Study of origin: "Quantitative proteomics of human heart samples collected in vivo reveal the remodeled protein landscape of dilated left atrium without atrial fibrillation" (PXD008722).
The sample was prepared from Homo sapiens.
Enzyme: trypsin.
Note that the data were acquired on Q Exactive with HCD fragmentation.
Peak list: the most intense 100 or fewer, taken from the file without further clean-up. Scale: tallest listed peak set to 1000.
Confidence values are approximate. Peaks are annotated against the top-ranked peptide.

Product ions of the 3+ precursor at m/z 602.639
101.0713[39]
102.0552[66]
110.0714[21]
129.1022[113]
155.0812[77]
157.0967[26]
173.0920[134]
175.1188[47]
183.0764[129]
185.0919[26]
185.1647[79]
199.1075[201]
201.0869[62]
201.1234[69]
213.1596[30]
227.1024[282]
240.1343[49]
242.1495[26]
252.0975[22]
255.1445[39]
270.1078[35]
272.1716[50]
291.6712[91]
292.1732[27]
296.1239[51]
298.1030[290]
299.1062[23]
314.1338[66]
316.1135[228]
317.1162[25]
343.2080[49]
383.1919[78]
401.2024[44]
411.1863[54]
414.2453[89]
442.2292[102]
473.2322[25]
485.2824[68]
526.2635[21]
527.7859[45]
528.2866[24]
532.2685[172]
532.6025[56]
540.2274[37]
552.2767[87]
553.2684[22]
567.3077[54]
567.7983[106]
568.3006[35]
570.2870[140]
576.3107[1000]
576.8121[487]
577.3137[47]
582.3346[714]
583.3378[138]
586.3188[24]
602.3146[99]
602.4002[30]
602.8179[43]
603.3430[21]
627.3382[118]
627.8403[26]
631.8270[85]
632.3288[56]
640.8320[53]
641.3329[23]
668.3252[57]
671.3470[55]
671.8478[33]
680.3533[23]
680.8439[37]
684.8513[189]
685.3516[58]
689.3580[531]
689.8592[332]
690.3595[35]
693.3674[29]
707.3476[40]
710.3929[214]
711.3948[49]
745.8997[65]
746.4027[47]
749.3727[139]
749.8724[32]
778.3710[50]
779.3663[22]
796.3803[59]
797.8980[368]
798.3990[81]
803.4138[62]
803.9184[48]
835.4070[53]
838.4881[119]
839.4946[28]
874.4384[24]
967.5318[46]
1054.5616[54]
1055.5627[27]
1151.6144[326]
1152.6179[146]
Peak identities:
576.3107 → y(11)^2+
582.3346 → y(6)
689.3580 → y(13)^2+
576.8121 → y(11)^2+ isotope
689.8592 → y(13)^2+ isotope
1151.6144 → y(11)
298.1030 → b(3)-18
227.1024 → internal PE
316.1135 → b(3)
710.3929 → y(7)
199.1075 → internal PE-28
1152.6179 → y(11) isotope
570.2870 → internal PSEKQ
583.3378 → y(6) isotope
173.0920 → a(2)
183.0764 → b(2)-18
838.4881 → y(8)
567.7983 → y(11)-17^2+
442.2292 → internal PSEK
291.6712 → y(6)^2+
414.2453 → y(4)
631.8270 → y(12)-18^2+
485.2824 → y(5)
102.0552 → a(1)
314.1338 → internal EPS
745.8997 → y(14)^2+
803.4138 → y(15)^2+
201.0869 → b(2)
668.3252 → internal PEPSEK
632.3288 → y(12)-18^2+ isotope
411.1863 → b(4)-18
567.3077 → y(11)-18^2+
1054.5616 → y(10)
640.8320 → y(12)^2+
296.1239 → internal EPS-18
272.1716 → y(2)
240.1343 → internal PAA
711.3948 → y(7) isotope
343.2080 → y(3)
803.9184 → y(15)^2+ isotope
746.4027 → y(14)^2+ isotope
175.1188 → y(1)
577.3137 → y(11)^2+ 2nd isotope
967.5318 → y(9)
527.7859 → y(10)^2+
255.1445 → y(2)-17
101.0713 → immonium Q
680.8439 → y(13)-17^2+
540.2274 → internal PEPSE
690.3595 → y(13)^2+ 2nd isotope
568.3006 → y(11)-17^2+ isotope
693.3674 → y(7)-17
839.4946 → y(8) isotope
1055.5627 → y(10) isotope
292.1732 → y(6)^2+ isotope
157.0967 → internal PS-28
185.0919 → internal PS
317.1162 → b(3) isotope
473.2322 → internal SEKQ
528.2866 → y(10)^2+ isotope
641.3329 → y(12)^2+ isotope
680.3533 → y(13)-18^2+
299.1062 → b(3)-18 isotope
Candidate: EADLPEPSEKQPAAAPR [0.99]
Calculated monoisotopic mass: 1804.8955 Da; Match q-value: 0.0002; Species: Homo sapiens; Neutral mass: 1804.895 Da; Residues the ladder does not order: E1-A2